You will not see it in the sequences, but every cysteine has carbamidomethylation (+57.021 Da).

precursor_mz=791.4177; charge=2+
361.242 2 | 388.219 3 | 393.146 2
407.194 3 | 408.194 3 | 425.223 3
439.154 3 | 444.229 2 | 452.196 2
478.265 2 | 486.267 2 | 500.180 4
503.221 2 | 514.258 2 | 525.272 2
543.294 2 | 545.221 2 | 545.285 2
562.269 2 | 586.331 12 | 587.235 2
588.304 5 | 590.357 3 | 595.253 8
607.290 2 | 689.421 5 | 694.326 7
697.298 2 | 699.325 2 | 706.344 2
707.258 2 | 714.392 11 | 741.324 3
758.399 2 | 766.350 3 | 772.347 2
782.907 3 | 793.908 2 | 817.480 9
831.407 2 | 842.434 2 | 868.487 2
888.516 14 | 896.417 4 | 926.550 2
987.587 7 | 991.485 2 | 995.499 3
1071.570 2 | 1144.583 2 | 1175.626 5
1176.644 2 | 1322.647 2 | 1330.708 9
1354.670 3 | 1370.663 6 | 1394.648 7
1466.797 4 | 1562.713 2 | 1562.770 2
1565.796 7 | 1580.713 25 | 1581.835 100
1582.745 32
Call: N[+0.9840]KYGMVAQVTQTLK
Match probability: 98%
Calculated mass: 1580.8232 Da
Error: -1.5 ppm
Explained intensity: 44%
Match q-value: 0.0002
Source protein: Apolipoprotein B-100 (APOB, P04114)
Location: 274-287
Taxon: Homo sapiens
Matched peaks: 361.24 y3, 590.36 y5, 689.42 y6, 817.48 y7, 888.52 y8, 987.59 y9, 1466.80 y13, 407.19 b3, 595.25 b5, 694.33 b6, 1322.65 b12, 782.91 parent-17^2, 1581.84 parent

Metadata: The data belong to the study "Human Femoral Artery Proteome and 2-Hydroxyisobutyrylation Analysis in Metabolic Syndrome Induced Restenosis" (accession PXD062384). Species of origin: Homo sapiens. enzyme=trypsin. The instrument was timsTOF Pro. Processing: isotope clusters collapsed and converted to charge 1; other peaks left as measured.